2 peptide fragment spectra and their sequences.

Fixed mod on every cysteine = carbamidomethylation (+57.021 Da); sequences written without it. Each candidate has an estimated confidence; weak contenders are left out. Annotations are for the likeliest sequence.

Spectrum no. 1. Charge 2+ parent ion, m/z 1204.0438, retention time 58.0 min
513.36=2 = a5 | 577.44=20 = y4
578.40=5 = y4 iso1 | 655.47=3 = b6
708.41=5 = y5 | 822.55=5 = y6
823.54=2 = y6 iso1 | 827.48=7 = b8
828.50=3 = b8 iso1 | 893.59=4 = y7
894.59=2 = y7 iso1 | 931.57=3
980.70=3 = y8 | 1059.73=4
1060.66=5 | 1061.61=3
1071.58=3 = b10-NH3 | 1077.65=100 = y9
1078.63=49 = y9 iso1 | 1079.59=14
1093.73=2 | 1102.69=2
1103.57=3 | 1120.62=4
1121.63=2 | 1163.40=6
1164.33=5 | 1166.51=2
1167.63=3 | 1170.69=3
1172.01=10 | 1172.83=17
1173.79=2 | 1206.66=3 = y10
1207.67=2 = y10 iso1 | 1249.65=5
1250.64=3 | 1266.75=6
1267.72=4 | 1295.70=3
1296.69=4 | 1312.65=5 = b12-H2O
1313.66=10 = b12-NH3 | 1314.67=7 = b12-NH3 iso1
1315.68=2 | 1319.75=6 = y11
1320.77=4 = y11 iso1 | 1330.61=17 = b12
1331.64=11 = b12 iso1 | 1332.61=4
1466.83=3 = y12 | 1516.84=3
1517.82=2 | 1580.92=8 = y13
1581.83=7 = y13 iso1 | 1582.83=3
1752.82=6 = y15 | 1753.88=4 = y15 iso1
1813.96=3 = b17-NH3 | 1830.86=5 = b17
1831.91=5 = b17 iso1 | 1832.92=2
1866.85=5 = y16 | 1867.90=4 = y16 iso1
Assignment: PISGWNGDNM[+15.9949]LEPSANMPWFK (99%)
Modified residues: oxidation on M10

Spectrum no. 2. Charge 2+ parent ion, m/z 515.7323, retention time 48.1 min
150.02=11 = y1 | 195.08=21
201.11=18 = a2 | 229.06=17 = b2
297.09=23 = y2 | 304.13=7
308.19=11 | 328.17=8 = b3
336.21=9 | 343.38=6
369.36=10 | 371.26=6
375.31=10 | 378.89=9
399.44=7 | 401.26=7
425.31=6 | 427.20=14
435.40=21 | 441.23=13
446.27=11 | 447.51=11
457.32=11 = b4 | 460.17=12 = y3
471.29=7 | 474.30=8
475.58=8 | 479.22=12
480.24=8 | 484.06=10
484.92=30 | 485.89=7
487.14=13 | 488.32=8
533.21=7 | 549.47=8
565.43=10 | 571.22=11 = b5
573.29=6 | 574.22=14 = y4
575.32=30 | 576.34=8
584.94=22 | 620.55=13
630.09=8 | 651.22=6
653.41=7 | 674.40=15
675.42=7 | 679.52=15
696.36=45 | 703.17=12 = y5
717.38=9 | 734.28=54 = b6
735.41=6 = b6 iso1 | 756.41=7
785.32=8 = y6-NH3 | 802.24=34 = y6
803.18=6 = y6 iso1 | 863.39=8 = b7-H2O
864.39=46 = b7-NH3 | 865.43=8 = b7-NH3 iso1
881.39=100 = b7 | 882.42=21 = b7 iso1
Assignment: DIVENYFM (99%)
Modified residues: none; Source protein: Transcription intermediary factor 1-beta (TRIM28, Q13263); Protein's organism: Homo sapiens

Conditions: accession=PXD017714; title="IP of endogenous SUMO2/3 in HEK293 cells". In terms of species, the sample is from Homo sapiens. Proteins were proteolysed with trypsin. MS instrument: LTQ Orbitrap Elite | fragmentation: CID. The fragment scans are low resolution (about ±0.5 m/z).